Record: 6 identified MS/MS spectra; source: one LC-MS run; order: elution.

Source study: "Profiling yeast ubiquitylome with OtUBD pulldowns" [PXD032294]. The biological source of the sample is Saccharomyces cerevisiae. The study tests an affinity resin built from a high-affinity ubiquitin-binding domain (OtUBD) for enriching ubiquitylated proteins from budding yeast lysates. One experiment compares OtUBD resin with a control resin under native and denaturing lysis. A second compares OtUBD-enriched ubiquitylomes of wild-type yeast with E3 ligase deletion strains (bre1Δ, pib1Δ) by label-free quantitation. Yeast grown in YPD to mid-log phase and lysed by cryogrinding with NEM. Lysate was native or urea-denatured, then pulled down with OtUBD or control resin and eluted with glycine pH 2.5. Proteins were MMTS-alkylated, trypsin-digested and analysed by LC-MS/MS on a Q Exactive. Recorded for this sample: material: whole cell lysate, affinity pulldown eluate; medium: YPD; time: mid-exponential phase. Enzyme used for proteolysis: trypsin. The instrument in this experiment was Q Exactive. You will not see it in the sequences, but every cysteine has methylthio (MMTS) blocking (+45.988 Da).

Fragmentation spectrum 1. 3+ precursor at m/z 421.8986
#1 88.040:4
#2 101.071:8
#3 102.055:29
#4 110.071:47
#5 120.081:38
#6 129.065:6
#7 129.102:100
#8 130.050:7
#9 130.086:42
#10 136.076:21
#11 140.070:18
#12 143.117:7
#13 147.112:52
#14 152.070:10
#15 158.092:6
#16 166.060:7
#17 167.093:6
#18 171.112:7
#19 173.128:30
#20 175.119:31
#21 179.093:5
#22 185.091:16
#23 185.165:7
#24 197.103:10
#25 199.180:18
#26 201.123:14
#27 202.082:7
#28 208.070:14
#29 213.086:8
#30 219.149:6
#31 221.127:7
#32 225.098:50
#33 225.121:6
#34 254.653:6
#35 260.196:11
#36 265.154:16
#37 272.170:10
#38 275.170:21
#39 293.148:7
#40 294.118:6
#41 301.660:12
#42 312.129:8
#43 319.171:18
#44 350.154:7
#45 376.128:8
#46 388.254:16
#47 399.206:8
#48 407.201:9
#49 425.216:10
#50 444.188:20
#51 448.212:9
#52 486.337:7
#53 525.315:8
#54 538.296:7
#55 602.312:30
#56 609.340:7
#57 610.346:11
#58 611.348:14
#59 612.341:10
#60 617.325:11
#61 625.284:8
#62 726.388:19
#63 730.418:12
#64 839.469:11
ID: SHSLINSHIGAK
Confidence in the match: almost certain
Fragment annotation: y1-H2O (129.10), y1 (147.11), b2 (225.10), imm. H (110.07), y1-NH3 (130.09), y3 (275.17), y7 (726.39), y4 (388.25), y2-NH3 (201.12), y8 (839.47), y6 (612.34), b4 (425.22), a2 (197.10), b4-H2O (407.20), b3 (312.13), y5 (525.32), b5 (538.30), b3-H2O (294.12)

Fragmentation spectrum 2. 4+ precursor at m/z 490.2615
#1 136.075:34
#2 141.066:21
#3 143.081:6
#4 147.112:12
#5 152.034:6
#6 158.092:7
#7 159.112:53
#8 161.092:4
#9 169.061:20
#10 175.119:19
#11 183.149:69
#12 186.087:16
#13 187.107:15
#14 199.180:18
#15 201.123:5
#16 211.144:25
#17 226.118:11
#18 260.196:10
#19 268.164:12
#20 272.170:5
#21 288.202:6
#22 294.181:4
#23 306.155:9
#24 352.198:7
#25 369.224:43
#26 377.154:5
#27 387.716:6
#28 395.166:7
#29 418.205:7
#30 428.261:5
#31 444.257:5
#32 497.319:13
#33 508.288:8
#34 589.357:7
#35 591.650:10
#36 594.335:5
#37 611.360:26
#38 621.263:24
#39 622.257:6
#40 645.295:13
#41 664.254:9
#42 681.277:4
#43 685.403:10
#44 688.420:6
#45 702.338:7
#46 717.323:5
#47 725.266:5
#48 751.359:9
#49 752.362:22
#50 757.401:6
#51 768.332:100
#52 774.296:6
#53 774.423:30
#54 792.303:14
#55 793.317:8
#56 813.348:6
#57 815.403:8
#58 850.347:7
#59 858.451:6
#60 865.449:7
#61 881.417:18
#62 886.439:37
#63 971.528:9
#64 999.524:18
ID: ANPDRFEIGAIYNKPPR
Confidence in the match: almost certain
Fragment annotation: y3 (369.22), imm. Y (136.08), y6 (774.42), y5 (611.36), b2-NH3 (169.06), y1 (175.12), b2 (186.09), y4 (497.32), int. PDRFE (645.30), y15(3+) (591.65), y9(2+) (508.29), a2 (158.09), y3-NH3 (352.20), y6-NH3 (757.40), y6(2+) (387.72), b7-NH3 (813.35), y2 (272.17), y7(2+) (444.26), y5-NH3 (594.34)

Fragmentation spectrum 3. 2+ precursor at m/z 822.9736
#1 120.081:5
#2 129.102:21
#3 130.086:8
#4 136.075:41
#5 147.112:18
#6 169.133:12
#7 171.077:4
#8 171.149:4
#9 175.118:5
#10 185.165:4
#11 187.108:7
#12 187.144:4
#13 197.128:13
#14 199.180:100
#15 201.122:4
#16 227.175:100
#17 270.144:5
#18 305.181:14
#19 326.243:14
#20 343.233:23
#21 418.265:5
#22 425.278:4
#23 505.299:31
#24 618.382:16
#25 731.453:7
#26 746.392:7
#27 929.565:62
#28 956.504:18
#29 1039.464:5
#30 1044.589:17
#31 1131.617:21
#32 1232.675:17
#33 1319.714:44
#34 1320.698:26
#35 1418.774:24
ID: LIVSTSDPTLISISAK
Confidence in the match: almost certain
Fragment annotation: b2 (227.18), a2 (199.18), y9 (929.57), y13 (1319.71), y5 (505.30), y14 (1418.77), y11 (1131.62), y1-H2O (129.10), y1 (147.11), y10 (1044.59), y12 (1232.68), y6 (618.38), y3 (305.18), b3 (326.24), y1-NH3 (130.09), int. VS (187.11), y4 (418.27), y2-NH3 (201.12), int. PTLI (425.28)

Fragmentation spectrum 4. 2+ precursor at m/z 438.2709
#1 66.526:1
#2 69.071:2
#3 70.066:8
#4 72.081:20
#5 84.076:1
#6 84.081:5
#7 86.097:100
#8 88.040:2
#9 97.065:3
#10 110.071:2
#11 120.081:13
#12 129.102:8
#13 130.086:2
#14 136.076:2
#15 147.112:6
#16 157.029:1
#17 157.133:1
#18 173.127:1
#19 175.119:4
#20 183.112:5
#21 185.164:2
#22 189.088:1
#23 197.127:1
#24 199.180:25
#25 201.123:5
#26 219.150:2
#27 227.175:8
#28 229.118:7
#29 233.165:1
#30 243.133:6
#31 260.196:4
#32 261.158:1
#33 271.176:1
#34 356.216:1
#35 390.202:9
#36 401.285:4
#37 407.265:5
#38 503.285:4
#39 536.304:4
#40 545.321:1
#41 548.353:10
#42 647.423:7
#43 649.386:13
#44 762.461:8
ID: LDVFIIR
Confidence in the match: highly likely
Fragment annotation: imm. L/I (86.10), int. II-CO (199.18), imm. V (72.08), imm. F (120.08), y4 (548.35), int. II (227.18), b2 (229.12), y5 (647.42), a2 (201.12), y1 (175.12), y3 (401.29), imm. D (88.04), int. FI (261.16), y2-NH3 (271.18), int. FI-CO (233.17)

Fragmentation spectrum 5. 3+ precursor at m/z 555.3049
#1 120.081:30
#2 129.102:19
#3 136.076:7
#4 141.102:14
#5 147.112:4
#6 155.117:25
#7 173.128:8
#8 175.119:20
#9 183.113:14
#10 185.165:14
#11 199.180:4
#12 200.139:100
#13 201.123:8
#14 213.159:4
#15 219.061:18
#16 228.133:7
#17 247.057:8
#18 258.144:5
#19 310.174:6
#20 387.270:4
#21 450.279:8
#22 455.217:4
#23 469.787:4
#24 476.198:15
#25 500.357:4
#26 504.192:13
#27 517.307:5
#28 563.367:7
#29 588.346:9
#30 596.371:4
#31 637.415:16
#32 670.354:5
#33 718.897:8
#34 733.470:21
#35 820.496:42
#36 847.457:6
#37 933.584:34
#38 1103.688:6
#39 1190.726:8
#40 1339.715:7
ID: NIPCSGLLSGLIFKR
Confidence in the match: almost certain
Fragment annotation: a2 (200.14), y7 (820.50), y8 (933.58), imm. F (120.08), y6 (733.47), y1 (175.12), int. PC-CO (219.06), int. LS-H2O (183.11), int. PCSGL (504.19), y3 (450.28), y11 (1190.73), int. PC (247.06), y13(2+) (718.90), int. LS (201.12), int. LS-CO (173.13), y4 (563.37), y12 (1339.72), b2 (228.13), y10 (1103.69), int. SGL (258.14), y12(2+) (670.35)

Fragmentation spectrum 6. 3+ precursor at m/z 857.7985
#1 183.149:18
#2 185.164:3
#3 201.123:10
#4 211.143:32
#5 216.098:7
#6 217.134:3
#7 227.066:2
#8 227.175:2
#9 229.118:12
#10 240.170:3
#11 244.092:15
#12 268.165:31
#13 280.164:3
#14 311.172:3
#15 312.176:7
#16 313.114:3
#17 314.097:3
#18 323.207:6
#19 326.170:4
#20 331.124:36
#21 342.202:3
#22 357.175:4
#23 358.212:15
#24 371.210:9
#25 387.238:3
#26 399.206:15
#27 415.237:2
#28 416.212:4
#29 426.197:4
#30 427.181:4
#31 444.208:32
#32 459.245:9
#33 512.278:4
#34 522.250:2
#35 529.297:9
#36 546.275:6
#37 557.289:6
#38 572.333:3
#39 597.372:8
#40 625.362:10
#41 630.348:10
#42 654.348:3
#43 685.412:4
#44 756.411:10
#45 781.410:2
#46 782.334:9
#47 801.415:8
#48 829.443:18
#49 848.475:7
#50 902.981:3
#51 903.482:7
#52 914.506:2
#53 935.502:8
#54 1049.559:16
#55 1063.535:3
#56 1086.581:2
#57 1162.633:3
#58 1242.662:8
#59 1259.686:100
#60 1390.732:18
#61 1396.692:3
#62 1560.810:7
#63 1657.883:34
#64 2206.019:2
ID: ISQDLPLFPGLMPINSYLLFHR
Confidence in the match: almost certain
Fragment annotation: y10 (1259.69), int. SQD (331.12), y14 (1657.88), int. LP (211.14), b4 (444.21), int. PGL (268.17), y14(2+) (829.44), y11 (1390.73), int. LP-CO (183.15), y8 (1049.56), int. PLF (358.21), int. PGLM (399.21), int. QD (244.09), int. DL (229.12), b2 (201.12), y10(2+) (630.35), a5 (529.30), y3 (459.25), y7 (935.50), y10-NH3 (1242.66), y6 (848.48), y2 (312.18), int. SQ (216.10), b5 (557.29), a4 (416.21), int. QDL (357.18), b4-H2O (426.20), int. DLP (326.17), y5 (685.41), b4-NH3 (427.18), y9 (1162.63), y15(2+) (902.98), b3-H2O (311.17), int. SQD-H2O (313.11), y4 (572.33), b6 (654.35), b8 (914.51), int. LL (227.18)